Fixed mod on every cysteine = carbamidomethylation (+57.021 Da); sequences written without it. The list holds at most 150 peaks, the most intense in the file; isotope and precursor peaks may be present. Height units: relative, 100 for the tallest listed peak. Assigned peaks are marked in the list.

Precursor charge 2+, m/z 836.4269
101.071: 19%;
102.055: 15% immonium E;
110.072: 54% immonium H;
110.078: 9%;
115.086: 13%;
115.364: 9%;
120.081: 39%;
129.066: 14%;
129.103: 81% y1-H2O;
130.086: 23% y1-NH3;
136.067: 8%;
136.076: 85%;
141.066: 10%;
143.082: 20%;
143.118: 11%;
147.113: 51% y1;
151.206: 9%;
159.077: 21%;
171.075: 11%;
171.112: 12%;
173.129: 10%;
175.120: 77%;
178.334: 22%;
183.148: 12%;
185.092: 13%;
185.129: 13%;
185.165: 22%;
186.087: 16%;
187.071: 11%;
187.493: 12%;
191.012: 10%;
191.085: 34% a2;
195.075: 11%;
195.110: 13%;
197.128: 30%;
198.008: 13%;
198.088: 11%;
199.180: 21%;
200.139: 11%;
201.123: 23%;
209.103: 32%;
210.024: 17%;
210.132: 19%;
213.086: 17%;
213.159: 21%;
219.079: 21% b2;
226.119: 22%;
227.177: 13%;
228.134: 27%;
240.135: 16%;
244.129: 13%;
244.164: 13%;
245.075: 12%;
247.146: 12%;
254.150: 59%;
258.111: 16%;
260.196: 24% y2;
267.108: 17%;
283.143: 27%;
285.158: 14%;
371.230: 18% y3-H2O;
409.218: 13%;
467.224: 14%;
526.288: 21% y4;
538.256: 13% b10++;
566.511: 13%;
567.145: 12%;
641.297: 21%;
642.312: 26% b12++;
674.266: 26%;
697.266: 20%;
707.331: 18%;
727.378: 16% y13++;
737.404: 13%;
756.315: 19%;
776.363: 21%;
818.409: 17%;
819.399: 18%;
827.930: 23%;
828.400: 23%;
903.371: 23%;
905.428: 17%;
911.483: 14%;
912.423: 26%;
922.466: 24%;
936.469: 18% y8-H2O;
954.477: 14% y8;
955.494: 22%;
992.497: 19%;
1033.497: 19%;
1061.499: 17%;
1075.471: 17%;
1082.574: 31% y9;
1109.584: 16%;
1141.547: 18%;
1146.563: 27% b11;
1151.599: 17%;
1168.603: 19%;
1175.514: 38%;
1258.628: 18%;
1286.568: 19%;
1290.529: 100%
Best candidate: SMANSVKDELAHELK [0.90]
Formula: C70H118N20O25S; Mass error: +5.7 ppm; Matched intensity: 22%; Backbone bonds with an ion: 8 of 14; Species: Vibrio cholerae; Measured neutral mass: 1670.839 Da; Residues whose order the peaks leave open: S1-M2, A3-V6, D8-L10

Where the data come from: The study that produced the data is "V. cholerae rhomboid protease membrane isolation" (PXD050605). The sample was taken from Vibrio cholerae O1 biovar El Tor str. N16961. Conditions of this sample: strain: N16961; material: membrane fraction; fraction: gel band 10. Protease: trypsin. Acquisition was done on Orbitrap Fusion Lumos.